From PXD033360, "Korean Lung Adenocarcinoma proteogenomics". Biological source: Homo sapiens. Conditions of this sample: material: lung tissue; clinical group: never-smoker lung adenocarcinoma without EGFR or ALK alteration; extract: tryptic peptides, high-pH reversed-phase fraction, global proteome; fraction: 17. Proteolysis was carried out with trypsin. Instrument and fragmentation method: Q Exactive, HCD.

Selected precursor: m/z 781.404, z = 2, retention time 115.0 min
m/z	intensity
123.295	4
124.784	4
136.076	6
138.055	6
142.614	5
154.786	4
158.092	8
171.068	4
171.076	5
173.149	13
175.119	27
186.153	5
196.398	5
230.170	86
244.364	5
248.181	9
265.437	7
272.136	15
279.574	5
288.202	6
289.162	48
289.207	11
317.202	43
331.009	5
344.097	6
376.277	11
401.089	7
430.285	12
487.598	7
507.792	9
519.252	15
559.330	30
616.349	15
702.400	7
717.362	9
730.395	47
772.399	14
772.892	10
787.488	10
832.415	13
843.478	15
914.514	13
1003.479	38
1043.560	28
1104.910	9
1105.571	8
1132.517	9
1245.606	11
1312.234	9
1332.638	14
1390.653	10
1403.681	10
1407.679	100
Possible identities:
1) [TMT6plex]-SLEGNLAETENR: 99%
Matched intensity: 62%; Backbone bonds with an ion: 10 of 11; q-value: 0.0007; Protein's organism: Homo sapiens; Precursor neutral mass: 1560.793 Da; Termini: one end was not made by the enzyme
Marked peaks:
158.092: y1-NH3
175.119: y1
230.170: tag ion
272.136: y2-NH3
289.162: y2
289.207: a1
317.202: b1
430.285: b2
519.252: y4
559.330: b3
616.349: b4
702.400: a5
730.395: b5
772.399: precursor-H2O^2+
772.892: precursor-NH3^2+
832.415: y7
843.478: b6
914.514: b7
1003.479: y9
1043.560: b8
1132.517: y10
1245.606: y11